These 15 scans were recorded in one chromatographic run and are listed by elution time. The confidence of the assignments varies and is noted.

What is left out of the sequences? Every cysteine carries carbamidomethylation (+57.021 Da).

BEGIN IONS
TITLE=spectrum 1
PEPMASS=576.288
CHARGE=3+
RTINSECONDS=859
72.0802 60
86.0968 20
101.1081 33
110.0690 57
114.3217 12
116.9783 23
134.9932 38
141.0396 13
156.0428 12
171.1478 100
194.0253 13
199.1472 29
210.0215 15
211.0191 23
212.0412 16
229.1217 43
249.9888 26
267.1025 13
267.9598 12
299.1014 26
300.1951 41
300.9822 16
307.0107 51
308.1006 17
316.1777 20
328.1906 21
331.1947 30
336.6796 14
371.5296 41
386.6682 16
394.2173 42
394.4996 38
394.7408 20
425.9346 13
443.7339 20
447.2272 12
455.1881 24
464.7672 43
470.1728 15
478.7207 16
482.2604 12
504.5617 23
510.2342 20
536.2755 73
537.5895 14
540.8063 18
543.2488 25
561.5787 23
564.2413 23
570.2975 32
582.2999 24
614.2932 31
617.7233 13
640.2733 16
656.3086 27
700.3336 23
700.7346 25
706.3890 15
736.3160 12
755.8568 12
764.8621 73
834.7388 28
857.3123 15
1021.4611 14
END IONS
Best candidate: VVEHQIIHDHETNR [weak]
Labelled peaks: 656.3086: y5, 1021.4611: y8 +IHD, 700.3336: y11++ +HQI, 764.8621: y12++ +E, 199.1472: b2 +VV, 328.1906: b3 +E, 706.3890: b6 +HQI, 536.2755: b9++ +IHD, 755.8568: y12-H2O++, 447.2272: b4-H2O, 171.1478: a2, 300.1951: a3, 570.2975: p-H2O+++, 72.0802: imm V, 86.0968: imm L/I, 110.0690: imm H

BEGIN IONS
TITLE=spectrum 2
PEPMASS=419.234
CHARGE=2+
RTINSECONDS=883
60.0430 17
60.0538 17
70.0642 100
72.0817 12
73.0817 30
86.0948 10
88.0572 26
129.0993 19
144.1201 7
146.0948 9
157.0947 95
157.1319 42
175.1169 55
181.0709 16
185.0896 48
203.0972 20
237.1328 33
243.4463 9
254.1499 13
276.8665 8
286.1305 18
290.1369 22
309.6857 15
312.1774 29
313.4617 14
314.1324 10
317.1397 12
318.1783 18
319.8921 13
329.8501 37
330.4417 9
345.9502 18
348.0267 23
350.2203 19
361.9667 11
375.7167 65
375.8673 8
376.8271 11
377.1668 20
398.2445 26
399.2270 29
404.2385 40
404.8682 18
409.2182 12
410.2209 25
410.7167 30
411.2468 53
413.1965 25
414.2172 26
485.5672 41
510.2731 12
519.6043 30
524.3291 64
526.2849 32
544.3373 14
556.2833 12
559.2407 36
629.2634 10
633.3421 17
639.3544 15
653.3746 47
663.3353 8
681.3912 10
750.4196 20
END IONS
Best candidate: SPELVHR [very strong]
Mods: none; Bonds covered: 6 of 6
Labelled peaks: 175.1169: y1 +R, 312.1774: y2 +H, 411.2468: y3 +V, 524.3291: y4 +L, 653.3746: y5 +E, 750.4196: y6 +P, 375.7167: y6++, 185.0896: b2 +SP, 314.1324: b3 +E, 526.2849: b5 +LV, 663.3353: b6 +H, 157.0947: a2, 410.2209: p-H2O++, 410.7167: p-NH3++, 237.1328: internal VH, 350.2203: internal LVH, 60.0430: imm S, 70.0642: imm P, 72.0817: imm V, 86.0948: imm L/I

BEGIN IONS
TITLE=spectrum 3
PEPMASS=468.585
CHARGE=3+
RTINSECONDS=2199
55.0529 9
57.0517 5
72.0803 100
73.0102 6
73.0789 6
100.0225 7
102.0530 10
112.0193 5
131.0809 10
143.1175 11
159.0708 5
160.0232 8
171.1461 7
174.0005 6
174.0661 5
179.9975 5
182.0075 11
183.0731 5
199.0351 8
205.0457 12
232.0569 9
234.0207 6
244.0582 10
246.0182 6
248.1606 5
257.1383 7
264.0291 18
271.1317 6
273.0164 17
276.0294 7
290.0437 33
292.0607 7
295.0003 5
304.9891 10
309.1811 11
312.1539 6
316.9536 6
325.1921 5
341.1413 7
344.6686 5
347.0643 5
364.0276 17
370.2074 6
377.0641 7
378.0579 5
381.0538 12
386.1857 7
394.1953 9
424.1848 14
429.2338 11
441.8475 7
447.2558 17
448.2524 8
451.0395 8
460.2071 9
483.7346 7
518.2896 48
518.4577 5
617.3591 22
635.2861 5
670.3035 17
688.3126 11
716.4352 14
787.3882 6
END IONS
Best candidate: EAGTTVEVVAAQTK [strong]
Mods: none; Bonds covered: 6 of 13; Protein: Triosephosphate isomerase, cytosolic (L484_010743, W9S728); Residues: 136-149
Labelled peaks: 248.1606: y2 +TK, 447.2558: y4 +AQ, 518.2896: y5 +A, 617.3591: y6 +V, 309.1811: y6++, 716.4352: y7 +V, 460.2071: b5, 688.3126: b7 +VE, 787.3882: b8 +V, 183.0731: b2-H2O, 341.1413: b4-H2O, 670.3035: b7-H2O, 102.0530: a1, 370.2074: internal VAAQ, 429.2338: internal TVEV, 72.0803: imm V

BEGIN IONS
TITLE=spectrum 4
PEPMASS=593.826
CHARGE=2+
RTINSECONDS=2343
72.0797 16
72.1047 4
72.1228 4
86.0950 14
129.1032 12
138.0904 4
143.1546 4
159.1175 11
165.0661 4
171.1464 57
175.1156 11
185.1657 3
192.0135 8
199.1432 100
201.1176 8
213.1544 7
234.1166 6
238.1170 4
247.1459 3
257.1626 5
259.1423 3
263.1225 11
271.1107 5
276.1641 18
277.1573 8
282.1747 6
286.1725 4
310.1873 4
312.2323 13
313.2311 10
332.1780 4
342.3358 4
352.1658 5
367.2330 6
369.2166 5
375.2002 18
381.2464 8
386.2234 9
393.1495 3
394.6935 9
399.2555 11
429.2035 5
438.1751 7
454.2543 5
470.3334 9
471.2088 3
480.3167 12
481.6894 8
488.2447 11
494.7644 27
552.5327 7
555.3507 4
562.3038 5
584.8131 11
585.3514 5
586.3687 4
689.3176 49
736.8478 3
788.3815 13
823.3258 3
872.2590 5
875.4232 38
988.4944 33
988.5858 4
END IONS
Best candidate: VVLSVSNPDTR [very strong]
Mods: none; Bonds covered: 8 of 10
Labelled peaks: 175.1156: y1 +R, 276.1641: y2 +T, 488.2447: y4 +PD, 689.3176: y6 +SN, 788.3815: y7 +V, 394.6935: y7++, 875.4232: y8 +S, 988.4944: y9 +L, 494.7644: y9++, 199.1432: b2 +VV, 312.2323: b3 +L, 399.2555: b4 +S, 585.3514: b6 +VS, 259.1423: y2-NH3, 471.2088: y4-NH3, 429.2035: y8-H2O++, 381.2464: b4-H2O, 480.3167: b5-H2O, 171.1464: a2, 584.8131: p-H2O++, 72.0797: imm V, 86.0950: imm L/I

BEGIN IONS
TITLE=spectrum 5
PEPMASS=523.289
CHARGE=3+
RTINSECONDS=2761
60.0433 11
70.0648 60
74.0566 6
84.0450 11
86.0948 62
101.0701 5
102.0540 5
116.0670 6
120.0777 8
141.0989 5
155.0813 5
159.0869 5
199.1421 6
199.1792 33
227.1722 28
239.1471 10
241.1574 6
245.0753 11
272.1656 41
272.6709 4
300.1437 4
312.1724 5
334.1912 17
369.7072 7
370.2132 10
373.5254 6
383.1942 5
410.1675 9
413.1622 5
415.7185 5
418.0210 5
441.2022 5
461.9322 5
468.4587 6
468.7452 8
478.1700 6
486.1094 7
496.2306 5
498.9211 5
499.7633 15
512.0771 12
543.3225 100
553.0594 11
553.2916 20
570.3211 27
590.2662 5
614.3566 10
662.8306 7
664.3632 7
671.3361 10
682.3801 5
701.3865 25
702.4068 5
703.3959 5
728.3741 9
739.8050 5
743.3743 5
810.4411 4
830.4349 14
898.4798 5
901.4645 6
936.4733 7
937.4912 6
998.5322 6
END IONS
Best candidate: IIGATNPAESAPGTIR [strong]
Mods: none; Bonds covered: 7 of 15; Protein: Nucleoside diphosphate kinase (L484_001634, W9SL33); Residues: 87-102
Labelled peaks: 543.3225: y5, 272.1656: y5++, 614.3566: y6 +A, 701.3865: y7 +S, 830.4349: y8 +E, 415.7185: y8++, 901.4645: y9 +A, 998.5322: y10 +P, 499.7633: y10++, 671.3361: y14++, 227.1722: b2 +II, 570.3211: b6, 662.8306: y14-NH3++, 553.2916: b6-NH3, 936.4733: b10-H2O, 199.1792: a2, 155.0813: internal PG, 60.0433: imm S, 70.0648: imm P, 84.0450: imm E-H2O, 86.0948: imm L/I, 102.0540: imm E

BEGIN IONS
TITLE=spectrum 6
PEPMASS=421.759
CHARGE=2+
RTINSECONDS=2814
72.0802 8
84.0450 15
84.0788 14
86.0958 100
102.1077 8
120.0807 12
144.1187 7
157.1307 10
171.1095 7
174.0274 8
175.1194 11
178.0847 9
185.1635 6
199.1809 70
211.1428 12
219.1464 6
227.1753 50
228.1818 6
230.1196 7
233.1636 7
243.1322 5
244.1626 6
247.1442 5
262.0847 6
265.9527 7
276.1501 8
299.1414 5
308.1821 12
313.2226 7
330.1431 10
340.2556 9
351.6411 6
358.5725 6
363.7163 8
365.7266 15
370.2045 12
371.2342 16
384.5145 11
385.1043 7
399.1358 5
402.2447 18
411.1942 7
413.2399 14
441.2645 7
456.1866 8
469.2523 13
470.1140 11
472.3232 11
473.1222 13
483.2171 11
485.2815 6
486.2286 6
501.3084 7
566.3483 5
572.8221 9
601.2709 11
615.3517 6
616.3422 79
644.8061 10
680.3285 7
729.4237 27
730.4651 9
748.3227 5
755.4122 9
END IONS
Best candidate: IIDVNLR [strong]
Mods: none; Bonds covered: 5 of 6; Protein: Sex determination protein tasselseed-2 (L484_020447, W9SZN1); Residues: 139-145
Labelled peaks: 175.1194: y1 +R, 402.2447: y3 +NL, 501.3084: y4 +V, 616.3422: y5 +D, 729.4237: y6 +I, 227.1753: b2 +II, 441.2645: b4 +DV, 199.1809: a2, 413.2399: p-NH3++, 72.0802: imm V, 86.0958: imm L/I

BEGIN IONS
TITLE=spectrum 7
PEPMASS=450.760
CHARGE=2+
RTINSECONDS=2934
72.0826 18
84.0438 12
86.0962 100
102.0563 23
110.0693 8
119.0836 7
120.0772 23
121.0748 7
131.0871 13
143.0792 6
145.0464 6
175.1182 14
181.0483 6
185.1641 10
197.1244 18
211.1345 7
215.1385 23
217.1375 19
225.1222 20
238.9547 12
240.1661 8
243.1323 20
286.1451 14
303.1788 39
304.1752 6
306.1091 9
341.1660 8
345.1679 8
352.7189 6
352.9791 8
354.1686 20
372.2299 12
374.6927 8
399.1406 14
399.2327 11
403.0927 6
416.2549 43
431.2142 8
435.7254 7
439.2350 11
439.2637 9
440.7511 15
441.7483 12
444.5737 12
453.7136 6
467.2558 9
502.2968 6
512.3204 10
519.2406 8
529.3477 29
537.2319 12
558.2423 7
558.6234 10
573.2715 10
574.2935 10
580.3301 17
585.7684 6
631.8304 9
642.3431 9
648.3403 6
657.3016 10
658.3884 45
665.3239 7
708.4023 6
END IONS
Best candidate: ELELLQR [moderate]; ELELIQR [very weak]
Labelled peaks (best match): 175.1182: y1 +R, 303.1788: y2 +Q, 416.2549: y3 +L, 529.3477: y4 +L, 658.3884: y5 +E, 243.1323: b2 +EL, 399.2327: y3-NH3, 512.3204: y4-NH3, 225.1222: b2-H2O, 354.1686: b3-H2O, 467.2558: b4-H2O, 580.3301: b5-H2O, 708.4023: b6-H2O, 102.0563: a1, 215.1385: a2, 441.7483: p-H2O++, 84.0438: imm E-H2O, 86.0962: imm L/I

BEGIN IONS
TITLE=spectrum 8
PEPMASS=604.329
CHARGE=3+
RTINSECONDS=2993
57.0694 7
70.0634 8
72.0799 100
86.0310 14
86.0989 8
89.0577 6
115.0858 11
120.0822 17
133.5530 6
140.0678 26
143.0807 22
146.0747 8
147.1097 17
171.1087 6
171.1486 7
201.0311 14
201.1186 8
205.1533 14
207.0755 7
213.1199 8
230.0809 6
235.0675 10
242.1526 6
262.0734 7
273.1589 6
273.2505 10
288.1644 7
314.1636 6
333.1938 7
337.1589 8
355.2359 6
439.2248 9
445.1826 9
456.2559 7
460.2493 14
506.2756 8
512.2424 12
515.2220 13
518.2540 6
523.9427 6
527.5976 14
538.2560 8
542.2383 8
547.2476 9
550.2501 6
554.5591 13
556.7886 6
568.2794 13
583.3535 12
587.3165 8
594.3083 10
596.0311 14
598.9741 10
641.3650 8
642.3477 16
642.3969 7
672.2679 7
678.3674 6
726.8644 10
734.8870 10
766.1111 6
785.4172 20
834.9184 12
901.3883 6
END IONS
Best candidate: AAVTNAPRPNAELMISR [strong]
Mods: none; Bonds covered: 5 of 16; Protein: Phosphorylated carbohydrates phosphatase (L484_023341, W9S5E8); Residues: 128-144
Labelled peaks: 506.2756: y4, 642.3477: y11++, 734.8870: y13++ +NA, 785.4172: y14++ +T, 523.9427: y14+++, 143.0807: b2 +AA, 242.1526: b3 +V, 439.2248: b5-H2O, 115.0858: a2, 70.0634: imm P, 72.0799: imm V, 86.0989: imm L/I

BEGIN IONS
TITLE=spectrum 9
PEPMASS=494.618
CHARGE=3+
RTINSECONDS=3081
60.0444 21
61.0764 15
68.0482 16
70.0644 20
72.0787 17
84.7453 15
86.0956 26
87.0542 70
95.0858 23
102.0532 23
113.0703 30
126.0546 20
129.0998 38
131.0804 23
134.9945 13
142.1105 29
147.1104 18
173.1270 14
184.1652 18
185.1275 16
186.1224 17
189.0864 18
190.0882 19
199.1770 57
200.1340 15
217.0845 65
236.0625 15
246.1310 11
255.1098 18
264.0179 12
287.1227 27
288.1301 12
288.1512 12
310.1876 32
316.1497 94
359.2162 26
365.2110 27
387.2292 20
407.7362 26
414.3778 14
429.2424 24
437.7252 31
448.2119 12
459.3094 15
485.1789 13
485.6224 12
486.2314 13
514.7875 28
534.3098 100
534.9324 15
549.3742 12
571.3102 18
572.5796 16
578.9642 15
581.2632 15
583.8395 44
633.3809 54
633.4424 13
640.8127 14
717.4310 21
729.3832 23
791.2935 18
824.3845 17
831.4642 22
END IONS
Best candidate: SEVVPLKPLASADR [strong]
Mods: none; Bonds covered: 6 of 13; Protein: Nuclear pore complex protein (L484_012581, W9QKS5); Residues: 171-184
Labelled peaks: 448.2119: y4, 729.3832: y7 +PLA, 429.2424: y8++ +K, 534.3098: y10++ +PL, 583.8395: y11++ +V, 633.3809: y12++ +V, 217.0845: b2 +SE, 316.1497: b3 +V, 60.0444: a1, 189.0864: a2, 288.1512: a3, 549.3742: internal PLKPL, 70.0644: imm P, 72.0787: imm V, 86.0956: imm L/I, 102.0532: imm E

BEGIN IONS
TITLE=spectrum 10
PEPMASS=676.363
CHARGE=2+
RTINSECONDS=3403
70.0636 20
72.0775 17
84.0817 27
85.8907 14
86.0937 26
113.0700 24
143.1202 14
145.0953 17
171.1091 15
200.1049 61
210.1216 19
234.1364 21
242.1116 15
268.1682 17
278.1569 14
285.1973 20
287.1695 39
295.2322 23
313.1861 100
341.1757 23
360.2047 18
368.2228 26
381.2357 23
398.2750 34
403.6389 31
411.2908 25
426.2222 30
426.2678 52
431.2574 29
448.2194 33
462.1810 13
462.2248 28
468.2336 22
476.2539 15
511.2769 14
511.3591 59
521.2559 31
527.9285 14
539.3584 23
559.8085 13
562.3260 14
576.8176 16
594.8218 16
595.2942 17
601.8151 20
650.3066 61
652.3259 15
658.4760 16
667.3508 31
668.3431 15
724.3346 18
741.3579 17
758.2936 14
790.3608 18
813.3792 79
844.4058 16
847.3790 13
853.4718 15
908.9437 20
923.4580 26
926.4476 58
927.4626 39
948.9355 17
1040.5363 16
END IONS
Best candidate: GAAILLYTSGETR [very strong]
Mods: none; Bonds covered: 6 of 12; Protein: DEAD-box ATP-dependent RNA helicase 53 (L484_017721, W9T057); Residues: 444-456
Labelled peaks: 462.2248: y4, 650.3066: y6 +TS, 813.3792: y7 +Y, 926.4476: y8 +L, 576.8176: y10++ +IL, 200.1049: b3 +GAA, 313.1861: b4 +I, 426.2678: b5 +L, 539.3584: b6 +L, 511.2769: y9-H2O++, 398.2750: a5, 511.3591: a6, 667.3508: p-H2O++, 86.0937: imm L/I

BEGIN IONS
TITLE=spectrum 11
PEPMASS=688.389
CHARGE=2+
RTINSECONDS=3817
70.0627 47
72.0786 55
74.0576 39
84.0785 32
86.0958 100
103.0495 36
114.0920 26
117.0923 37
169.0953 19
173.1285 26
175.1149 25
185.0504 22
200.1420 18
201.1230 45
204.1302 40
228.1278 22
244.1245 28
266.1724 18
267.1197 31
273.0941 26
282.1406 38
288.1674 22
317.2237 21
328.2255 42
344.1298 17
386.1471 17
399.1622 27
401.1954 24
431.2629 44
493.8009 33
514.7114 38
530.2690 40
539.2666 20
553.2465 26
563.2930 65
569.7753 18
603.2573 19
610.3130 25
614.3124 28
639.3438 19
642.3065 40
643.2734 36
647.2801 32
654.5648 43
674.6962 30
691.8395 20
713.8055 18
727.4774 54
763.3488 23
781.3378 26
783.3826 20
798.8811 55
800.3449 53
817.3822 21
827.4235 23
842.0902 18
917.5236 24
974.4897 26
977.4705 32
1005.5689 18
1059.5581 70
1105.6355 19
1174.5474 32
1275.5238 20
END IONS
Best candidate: RNDGIYIINLGK [strong]
Mods: none; Bonds covered: 3 of 11
Labelled peaks: 317.2237: y3 +LGK, 431.2629: y4 +N, 1105.6355: y10, 1059.5581: b9, 539.2666: b5-NH3, 86.0958: imm L/I

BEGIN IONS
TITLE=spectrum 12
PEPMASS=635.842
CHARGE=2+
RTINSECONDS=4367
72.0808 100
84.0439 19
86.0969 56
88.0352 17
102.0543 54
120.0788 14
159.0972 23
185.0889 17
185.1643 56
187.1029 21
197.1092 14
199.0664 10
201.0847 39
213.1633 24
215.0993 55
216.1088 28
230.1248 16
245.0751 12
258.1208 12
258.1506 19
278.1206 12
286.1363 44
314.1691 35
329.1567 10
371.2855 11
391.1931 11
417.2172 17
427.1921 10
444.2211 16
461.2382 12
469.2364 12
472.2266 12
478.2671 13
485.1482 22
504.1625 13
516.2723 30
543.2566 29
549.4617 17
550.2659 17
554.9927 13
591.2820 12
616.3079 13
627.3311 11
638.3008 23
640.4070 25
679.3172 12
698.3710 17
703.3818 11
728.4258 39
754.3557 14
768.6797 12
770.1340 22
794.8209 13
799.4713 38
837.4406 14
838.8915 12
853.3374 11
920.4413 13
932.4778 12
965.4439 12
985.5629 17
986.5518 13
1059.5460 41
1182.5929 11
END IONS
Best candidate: DVAWAPNLGSLK [strong]
Mods: none; Bonds covered: 5 of 11; Protein: Protein SEC13-like protein (L484_026263, W9R6B1); Residues: 267-278
Labelled peaks: 728.4258: y7, 799.4713: y8 +A, 985.5629: y9 +W, 215.0993: b2 +DV, 286.1363: b3 +A, 472.2266: b4 +W, 543.2566: b5 +A, 754.3557: b7 +PN, 627.3311: p-NH3++, 72.0808: imm V, 86.0969: imm L/I

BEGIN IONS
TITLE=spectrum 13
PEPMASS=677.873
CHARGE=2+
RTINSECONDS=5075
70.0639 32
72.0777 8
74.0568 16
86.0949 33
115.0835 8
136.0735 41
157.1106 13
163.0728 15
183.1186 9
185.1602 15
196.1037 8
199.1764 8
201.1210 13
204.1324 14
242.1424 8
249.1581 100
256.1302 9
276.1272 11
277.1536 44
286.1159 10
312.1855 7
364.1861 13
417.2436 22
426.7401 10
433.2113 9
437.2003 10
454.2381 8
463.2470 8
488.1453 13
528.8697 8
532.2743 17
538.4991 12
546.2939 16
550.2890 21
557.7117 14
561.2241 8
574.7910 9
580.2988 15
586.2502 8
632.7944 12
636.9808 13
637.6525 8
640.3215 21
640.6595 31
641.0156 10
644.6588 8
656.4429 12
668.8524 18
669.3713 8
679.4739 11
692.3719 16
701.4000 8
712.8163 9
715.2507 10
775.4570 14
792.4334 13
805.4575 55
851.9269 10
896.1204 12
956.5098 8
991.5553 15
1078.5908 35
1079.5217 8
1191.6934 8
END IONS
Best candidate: YLSSVLFQELR [very strong]
Mods: none; Bonds covered: 5 of 10; Protein: Cysteine synthase (L484_012393, W9QLN4); Residues: 350-360
Labelled peaks: 417.2436: y3 +ELR, 692.3719: y5 +FQ, 805.4575: y6 +L, 991.5553: y8 +SV, 1078.5908: y9 +S, 277.1536: b2 +YL, 364.1861: b3 +S, 550.2890: b5 +SV, 433.2113: b4-H2O, 532.2743: b5-H2O, 792.4334: b7-H2O, 249.1581: a2, 201.1210: internal LS, 86.0949: imm L/I, 136.0735: imm Y

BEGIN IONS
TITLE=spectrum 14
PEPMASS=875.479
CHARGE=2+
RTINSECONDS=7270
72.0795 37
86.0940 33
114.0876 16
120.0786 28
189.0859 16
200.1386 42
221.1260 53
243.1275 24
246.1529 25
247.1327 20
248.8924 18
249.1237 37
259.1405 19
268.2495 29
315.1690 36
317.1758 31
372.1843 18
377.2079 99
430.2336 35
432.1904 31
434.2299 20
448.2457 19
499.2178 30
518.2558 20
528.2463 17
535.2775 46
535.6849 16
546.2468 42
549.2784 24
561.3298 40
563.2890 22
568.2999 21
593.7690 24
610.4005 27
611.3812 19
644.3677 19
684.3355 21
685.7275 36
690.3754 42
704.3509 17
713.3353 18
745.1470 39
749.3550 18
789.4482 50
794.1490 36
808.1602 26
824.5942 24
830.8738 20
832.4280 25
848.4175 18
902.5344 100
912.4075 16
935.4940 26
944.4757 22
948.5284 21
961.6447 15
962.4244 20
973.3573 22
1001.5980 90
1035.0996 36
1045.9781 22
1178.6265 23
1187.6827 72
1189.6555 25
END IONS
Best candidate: FTSNLWVLVEIATTR [very strong]
Mods: none; Bonds covered: 9 of 14; Protein: Annexin (L484_022108, W9QYY2); Residues: 99-113
Labelled peaks: 377.2079: y3 +TTR, 448.2457: y4 +A, 561.3298: y5 +I, 690.3754: y6 +E, 789.4482: y7 +V, 902.5344: y8 +L, 1001.5980: y9 +V, 1187.6827: y10 +W, 249.1237: b2 +FT, 563.2890: b5 +SNL, 749.3550: b6 +W, 848.4175: b7 +V, 259.1405: y2-NH3, 430.2336: y4-H2O, 432.1904: b4-H2O, 546.2468: b5-NH3, 944.4757: b8-NH3, 221.1260: a2, 189.0859: internal TS, 72.0795: imm V, 86.0940: imm L/I, 120.0786: imm F

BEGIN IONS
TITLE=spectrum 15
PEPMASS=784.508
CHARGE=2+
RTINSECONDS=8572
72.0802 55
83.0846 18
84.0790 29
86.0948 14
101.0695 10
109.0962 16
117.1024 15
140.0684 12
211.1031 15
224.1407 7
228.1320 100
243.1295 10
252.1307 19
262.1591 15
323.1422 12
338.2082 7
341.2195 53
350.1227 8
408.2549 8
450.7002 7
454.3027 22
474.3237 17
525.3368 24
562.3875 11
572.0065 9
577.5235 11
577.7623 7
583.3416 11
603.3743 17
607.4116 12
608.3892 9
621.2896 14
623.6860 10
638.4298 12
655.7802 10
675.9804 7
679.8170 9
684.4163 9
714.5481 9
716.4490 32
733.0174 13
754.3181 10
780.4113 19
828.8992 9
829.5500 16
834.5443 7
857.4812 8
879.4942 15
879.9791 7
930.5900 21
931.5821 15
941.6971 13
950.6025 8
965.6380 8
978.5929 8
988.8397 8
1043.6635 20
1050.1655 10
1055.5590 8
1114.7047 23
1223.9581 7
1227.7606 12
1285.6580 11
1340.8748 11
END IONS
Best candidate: VQLLALTLLETIIK [very strong]
Mods: none; Bonds covered: 9 of 13; Protein: E2 ubiquitin-conjugating enzyme (L484_007261, W9RCE6); Residues: 54-67
Labelled peaks: 474.3237: y4, 603.3743: y5 +E, 716.4490: y6 +L, 829.5500: y7 +L, 930.5900: y8 +T, 1043.6635: y9 +L, 1114.7047: y10 +A, 1340.8748: y12 +LL, 228.1320: b2 +VQ, 341.2195: b3 +L, 454.3027: b4 +L, 525.3368: b5 +A, 638.4298: b6 +L, 965.6380: b9 +TLL, 834.5443: b8-H2O, 72.0802: imm V, 86.0948: imm L/I, 101.0695: imm Q

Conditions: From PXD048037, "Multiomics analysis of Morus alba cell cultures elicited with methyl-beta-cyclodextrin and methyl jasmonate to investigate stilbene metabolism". In terms of species, the sample is from Morus alba. The sample: material: suspension culture cells; extract: total protein, phenol extraction, tryptic digest. Protein digestion was performed with trypsin. Instrument: 6550 iFunnel Q-TOF LC/MS (fragmentation by CID).